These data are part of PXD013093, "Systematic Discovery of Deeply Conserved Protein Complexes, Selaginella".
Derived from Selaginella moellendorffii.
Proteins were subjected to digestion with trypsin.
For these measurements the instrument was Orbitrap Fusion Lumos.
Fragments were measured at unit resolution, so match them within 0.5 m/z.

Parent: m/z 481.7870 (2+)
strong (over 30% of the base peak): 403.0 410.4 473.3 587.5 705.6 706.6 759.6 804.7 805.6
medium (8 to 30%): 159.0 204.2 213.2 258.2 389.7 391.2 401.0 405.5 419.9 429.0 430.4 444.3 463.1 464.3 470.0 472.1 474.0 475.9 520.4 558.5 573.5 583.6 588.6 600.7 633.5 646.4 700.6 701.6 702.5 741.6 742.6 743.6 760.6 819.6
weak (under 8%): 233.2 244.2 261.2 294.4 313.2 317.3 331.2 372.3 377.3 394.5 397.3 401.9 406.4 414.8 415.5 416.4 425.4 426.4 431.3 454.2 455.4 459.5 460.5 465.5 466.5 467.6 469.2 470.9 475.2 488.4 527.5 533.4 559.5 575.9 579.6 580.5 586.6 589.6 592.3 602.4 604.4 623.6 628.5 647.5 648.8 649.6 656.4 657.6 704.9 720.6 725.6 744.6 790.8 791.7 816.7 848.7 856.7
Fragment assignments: 705.6 y6 | 804.7 y7 | 473.3 p-H2O++ | 403.0 y7++ | 759.6 b7 | 706.6 y6 13C | 805.6 y7 13C | 204.2 y2 | 558.5 y5 | 760.6 b7 13C | 258.2 b3 | 742.6 b7-NH3 | 430.4 y4 | 741.6 b7-H2O | 646.4 b6 | 317.3 y3 | 816.7 b8 | 533.4 b5 | 559.5 y5 13C | 431.3 y4 13C | 628.5 b6-H2O
Top candidate: SAVFQLLGK [firm]
Molecular formula: C45H75N11O12
Mass error: -0.2 ppm
Intensity explained: 43%
Stretches of unproven order: S1-A2